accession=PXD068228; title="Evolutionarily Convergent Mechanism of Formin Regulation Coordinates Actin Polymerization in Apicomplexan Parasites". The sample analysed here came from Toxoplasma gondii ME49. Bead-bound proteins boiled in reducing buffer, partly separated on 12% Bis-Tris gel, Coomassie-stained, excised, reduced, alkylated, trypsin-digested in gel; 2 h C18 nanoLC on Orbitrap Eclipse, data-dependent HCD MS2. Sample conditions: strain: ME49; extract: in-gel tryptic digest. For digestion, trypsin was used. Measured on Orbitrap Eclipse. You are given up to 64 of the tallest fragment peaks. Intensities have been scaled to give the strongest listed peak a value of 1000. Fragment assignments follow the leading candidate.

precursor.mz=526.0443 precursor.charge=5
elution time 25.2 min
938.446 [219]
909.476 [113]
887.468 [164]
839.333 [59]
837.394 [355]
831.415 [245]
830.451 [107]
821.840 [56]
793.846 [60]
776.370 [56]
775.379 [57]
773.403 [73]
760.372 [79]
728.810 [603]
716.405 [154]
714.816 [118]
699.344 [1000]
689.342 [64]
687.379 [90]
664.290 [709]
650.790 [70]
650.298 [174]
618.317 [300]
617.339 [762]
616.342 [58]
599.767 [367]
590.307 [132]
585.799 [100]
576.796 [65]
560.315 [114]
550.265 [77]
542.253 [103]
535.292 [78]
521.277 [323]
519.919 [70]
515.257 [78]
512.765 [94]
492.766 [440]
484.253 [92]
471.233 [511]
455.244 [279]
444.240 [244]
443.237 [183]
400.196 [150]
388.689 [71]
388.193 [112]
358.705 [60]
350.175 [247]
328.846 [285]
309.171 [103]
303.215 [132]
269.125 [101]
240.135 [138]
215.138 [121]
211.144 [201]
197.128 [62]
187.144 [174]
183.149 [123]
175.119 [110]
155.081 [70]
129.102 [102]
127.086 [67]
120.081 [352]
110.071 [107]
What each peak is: 175.12 -> y1 | 303.22 -> y2 | 560.32 -> y5 | 617.34 -> y6 | 309.17 -> y6²⁺ | 716.41 -> y7 | 358.71 -> y7²⁺ | 830.45 -> y8 | 887.47 -> y9 | 444.24 -> y9²⁺ | 492.77 -> y10²⁺ | 328.85 -> y10³⁺ | 521.28 -> y11²⁺ | 585.80 -> y12²⁺ | 400.20 -> b4 | 471.23 -> b5 | 689.34 -> b7 | 760.37 -> b8 | 831.42 -> b9 | 542.25 -> b11²⁺ | 599.77 -> b12²⁺ | 664.29 -> b13²⁺ | 728.81 -> b14²⁺ | 821.84 -> b16²⁺ | 484.25 -> y10-NH3²⁺ | 512.77 -> y11-NH3²⁺ | 576.80 -> y12-H2O²⁺ | 443.24 -> a5 | 127.09 -> GP-CO internal | 155.08 -> GP internal | 269.13 -> PGN internal | 110.07 -> imm. H | 120.08 -> imm. F
First choice: RGEGAFAAAHDDEEEGPGNVGGAEKR 99%
Molecular formula: C107H164N36O42; Monoisotopic mass: 2625.1804 Da; Precursor mass error: +1.8 ppm; Matched intensity: 59%; Cleavages seen: 18 of 25; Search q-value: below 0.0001; From protein: LITAF domain-containing protein (TGME49_246220, S8EV43); Organism: Toxoplasma gondii; Order not fixed by the main ion series: R1-G4, F6-A7, H10-D11, G22-E24